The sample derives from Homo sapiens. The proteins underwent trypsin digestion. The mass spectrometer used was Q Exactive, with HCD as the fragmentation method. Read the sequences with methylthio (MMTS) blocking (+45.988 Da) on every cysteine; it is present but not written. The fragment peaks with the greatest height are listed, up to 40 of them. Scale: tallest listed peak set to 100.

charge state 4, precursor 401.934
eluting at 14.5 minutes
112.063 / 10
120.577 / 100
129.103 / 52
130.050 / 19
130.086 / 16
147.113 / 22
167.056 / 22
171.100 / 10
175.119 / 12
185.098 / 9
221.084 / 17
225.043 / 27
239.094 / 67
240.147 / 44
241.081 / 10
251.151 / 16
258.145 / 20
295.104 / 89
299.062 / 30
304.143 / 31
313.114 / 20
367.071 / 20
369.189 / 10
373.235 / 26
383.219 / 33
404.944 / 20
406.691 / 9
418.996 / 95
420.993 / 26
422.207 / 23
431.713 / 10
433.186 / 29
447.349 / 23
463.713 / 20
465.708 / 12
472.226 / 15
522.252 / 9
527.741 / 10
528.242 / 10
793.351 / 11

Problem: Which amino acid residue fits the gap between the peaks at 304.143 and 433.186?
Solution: Between the peaks lies a gap of 129.043, matching glutamate (E), for which the residue mass is 129.043.

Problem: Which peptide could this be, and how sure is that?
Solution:
1) RM(ox)EELHNQEM(ox)QK	firm

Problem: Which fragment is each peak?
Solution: 129.103 -> y1-H2O, 130.086 -> y1-NH3, 147.113 -> y1, 240.147 -> b2-CH4SO, 258.145 -> y2-NH3, 304.143 -> b2, 369.189 -> b3-CH4SO, 406.691 -> b6 2+, 422.207 -> y3, 433.186 -> b3, 463.713 -> b7 2+, 465.708 -> y7 2+, 522.252 -> y8 2+, 527.741 -> b8 2+, 528.242 -> b8 2+ 13C, 793.351 -> y6